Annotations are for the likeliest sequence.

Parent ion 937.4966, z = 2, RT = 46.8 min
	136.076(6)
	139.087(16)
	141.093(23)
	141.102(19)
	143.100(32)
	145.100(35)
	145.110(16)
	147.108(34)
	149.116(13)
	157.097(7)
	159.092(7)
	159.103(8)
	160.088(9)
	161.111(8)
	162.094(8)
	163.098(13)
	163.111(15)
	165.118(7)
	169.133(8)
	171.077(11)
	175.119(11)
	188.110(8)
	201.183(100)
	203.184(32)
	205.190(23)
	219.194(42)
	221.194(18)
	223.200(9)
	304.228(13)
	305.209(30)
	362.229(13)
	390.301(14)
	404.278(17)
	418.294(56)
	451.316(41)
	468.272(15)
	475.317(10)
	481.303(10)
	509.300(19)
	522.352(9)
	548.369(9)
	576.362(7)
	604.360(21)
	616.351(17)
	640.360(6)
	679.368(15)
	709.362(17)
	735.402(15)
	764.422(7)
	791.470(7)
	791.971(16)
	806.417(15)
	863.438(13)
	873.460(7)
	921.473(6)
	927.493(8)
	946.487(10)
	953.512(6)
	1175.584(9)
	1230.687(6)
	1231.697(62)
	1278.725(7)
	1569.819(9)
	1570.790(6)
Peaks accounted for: 451.316 y1 +K(+304.21) | 522.352 y2 +A | 953.512 y6 | 418.294 b1 +(+304.21)-L | 475.317 b2 +G | 604.360 b3 +E | 735.402 b4 +M | 921.473 b5 +W | 390.301 a1 | 576.362 a3 | 159.092 imm. W | 305.209 intact tag
Candidate sequences:
  (+304.21)-LGEMWSEQSAK(+304.21)	99%
Mods: an iTRAQ 8-plex tag on the N-terminus and an iTRAQ 8-plex tag on K11
Chemical formula: C68[13C]14H132N20[15N]2O25S
Theoretical neutral mass: 1872.9865 Da
Precursor mass error: -4.2 ppm
Explained intensity: 20%
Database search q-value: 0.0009
Order not fixed by the main ion series: S6-S9

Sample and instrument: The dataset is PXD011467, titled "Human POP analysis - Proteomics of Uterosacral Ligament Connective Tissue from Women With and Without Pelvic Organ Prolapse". The biological material was derived from Homo sapiens. The protein sample was treated with trypsin for digestion. Acquisition was done on Q Exactive.